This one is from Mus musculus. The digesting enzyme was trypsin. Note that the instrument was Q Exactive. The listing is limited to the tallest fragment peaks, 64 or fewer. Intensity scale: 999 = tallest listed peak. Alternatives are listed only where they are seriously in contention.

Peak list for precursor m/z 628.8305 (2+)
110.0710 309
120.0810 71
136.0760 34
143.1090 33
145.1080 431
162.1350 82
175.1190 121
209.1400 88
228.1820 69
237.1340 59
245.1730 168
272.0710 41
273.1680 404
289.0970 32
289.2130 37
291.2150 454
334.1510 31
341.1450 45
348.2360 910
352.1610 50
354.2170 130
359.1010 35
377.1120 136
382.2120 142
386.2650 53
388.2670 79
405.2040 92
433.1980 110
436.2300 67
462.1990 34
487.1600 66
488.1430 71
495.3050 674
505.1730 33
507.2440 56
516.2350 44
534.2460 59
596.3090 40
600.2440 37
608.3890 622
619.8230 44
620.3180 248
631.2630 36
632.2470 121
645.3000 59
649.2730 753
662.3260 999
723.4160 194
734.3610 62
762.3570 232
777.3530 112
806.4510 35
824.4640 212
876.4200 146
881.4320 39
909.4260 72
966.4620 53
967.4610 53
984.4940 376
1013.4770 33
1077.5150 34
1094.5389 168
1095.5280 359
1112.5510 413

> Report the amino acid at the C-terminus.
It is lysine (K).

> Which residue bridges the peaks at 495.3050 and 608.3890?
The gap is 113.0840, which matches leucine or isoleucine (L/I), residue mass 113.0841.

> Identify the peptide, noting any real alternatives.
(+144.10)-QC(+57.02)TDLFGK(+144.10)
Estimated probability: 0.99
Could also be: none found

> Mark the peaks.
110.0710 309 unassigned
120.0810 71 immonium F
136.0760 34 unassigned
143.1090 33 unassigned
145.1080 431 cleaved tag
162.1350 82 unassigned
175.1190 121 unassigned
209.1400 88 unassigned
228.1820 69 unassigned
237.1340 59 unassigned
245.1730 168 a1
272.0710 41 unassigned
273.1680 404 b1
289.0970 32 unassigned
289.2130 37 unassigned
291.2150 454 y1
334.1510 31 unassigned
341.1450 45 unassigned
348.2360 910 y2
352.1610 50 unassigned
354.2170 130 unassigned
359.1010 35 internal C(+57.02)TD-H2O
377.1120 136 internal C(+57.02)TD
382.2120 142 unassigned
386.2650 53 unassigned
388.2670 79 unassigned
405.2040 92 a2
433.1980 110 b2
436.2300 67 unassigned
462.1990 34 unassigned
487.1600 66 unassigned
488.1430 71 unassigned
495.3050 674 y3
505.1730 33 unassigned
507.2440 56 unassigned
516.2350 44 b3-H2O
534.2460 59 b3
596.3090 40 unassigned
600.2440 37 unassigned
608.3890 622 y4
619.8230 44 precursor-H2O^2
620.3180 248 precursor-NH3^2
631.2630 36 b4-H2O
632.2470 121 b4-NH3
645.3000 59 unassigned
649.2730 753 b4
662.3260 999 unassigned
723.4160 194 y5
734.3610 62 a5
762.3570 232 b5
777.3530 112 unassigned
806.4510 35 y6-H2O
824.4640 212 y6
876.4200 146 unassigned
881.4320 39 a6
909.4260 72 b6
966.4620 53 unassigned
967.4610 53 y7-NH3
984.4940 376 y7
1013.4770 33 unassigned
1077.5150 34 unassigned
1094.5389 168 unassigned
1095.5280 359 unassigned
1112.5510 413 unassigned

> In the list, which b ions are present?
b1, b2, b3, b4, b5 and b6.

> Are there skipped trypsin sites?
No missed cleavages.

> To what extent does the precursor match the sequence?
The computed m/z is 628.8310; the error is therefore -0.8 ppm.